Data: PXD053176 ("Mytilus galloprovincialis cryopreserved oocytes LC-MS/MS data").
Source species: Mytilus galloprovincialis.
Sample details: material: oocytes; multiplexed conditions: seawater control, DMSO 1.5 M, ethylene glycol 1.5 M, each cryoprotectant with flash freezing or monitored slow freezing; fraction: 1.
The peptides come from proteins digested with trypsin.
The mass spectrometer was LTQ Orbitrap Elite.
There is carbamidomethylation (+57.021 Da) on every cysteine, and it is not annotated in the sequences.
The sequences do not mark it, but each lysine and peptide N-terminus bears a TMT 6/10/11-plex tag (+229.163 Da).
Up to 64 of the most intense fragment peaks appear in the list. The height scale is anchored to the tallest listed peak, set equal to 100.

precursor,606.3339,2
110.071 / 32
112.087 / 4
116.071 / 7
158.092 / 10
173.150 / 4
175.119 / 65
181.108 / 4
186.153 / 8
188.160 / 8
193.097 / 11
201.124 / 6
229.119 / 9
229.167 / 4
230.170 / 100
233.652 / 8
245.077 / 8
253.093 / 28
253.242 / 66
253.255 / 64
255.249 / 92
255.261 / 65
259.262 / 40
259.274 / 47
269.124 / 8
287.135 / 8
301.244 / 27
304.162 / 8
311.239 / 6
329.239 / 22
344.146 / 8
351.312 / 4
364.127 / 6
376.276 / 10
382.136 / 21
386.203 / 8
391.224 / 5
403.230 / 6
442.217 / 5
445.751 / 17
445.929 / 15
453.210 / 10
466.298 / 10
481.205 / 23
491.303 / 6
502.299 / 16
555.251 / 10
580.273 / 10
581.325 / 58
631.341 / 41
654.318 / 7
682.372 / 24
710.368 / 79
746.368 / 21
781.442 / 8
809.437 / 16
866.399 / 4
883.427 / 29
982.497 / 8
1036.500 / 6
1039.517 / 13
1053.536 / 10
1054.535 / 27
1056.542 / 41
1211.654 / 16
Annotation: 175.12 = y1+ +R | 304.16 = y2+ +E | 403.23 = y3+ +V | 502.30 = y4+ +V | 631.34 = y5+ +E | 746.37 = y6+ +D | 883.43 = y7+ +H | 442.22 = y7++ | 329.24 = b1+ +V | 466.30 = b2+ +H | 581.33 = b3+ +D | 710.37 = b4+ +E | 809.44 = b5+ +V | 158.09 = y1-NH3+ | 287.14 = y2-NH3+ | 386.20 = y3-NH3+ | 866.40 = y7-NH3+ | 445.75 = b6-H2O++ | 301.24 = a1+ | 682.37 = a4+ | 781.44 = a5+ | 1211.65 = prec+ | 344.15 = internal DEV | 364.13 = internal HDE-H2O | 382.14 = internal HDE | 481.21 = internal HDEV | 110.07 = immonium H | 112.09 = immonium R-NH3 | 230.17 = whole tag
Putative peptide: VHDEVVER
Probability correct: 99%
Modified residues: only the fixed ones; Chemical formula: C49[13C]4H87N14[15N]O17; Calculated monoisotopic mass: 1210.6509 Da; Error: +1.9 ppm; Observed mass: 1210.653 Da; Residues whose order the peaks leave open: none